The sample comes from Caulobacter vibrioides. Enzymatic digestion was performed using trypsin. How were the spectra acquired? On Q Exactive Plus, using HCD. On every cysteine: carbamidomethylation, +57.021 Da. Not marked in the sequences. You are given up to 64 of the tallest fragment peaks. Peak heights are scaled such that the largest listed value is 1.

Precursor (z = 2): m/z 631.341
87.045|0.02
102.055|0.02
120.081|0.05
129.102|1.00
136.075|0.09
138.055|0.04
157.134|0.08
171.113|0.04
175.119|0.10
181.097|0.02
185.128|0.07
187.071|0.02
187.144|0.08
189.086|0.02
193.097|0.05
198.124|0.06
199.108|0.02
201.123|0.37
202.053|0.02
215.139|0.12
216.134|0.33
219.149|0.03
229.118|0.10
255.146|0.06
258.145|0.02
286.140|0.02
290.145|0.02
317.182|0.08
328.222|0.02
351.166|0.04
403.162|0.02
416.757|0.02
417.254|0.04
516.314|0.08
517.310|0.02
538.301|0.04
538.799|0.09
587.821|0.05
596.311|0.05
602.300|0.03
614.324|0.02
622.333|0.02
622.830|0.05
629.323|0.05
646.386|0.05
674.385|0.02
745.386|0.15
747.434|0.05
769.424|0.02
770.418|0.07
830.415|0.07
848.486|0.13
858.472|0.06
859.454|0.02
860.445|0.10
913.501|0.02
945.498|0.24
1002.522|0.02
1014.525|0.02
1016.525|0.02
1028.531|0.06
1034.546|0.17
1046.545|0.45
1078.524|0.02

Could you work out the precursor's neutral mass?
In daltons, 1260.667, from (m/z − 1.00728) × 2.

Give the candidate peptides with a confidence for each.
SKTSINDLLRD (confident, 99%)

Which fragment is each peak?
b2-H2O+ 198.124 | b2-NH3+ 199.108 | b2+ 216.134 | y2+ 290.145 | b3+ 317.182 | y4+ 516.314 | y10++ 587.821 | precursor-H2O++ 622.333 | precursor-NH3++ 622.830 | y6+ 745.386 | y7+ 858.472 | b8+ 859.454 | y8+ 945.498 | y9-H2O+ 1028.531 | y9+ 1046.545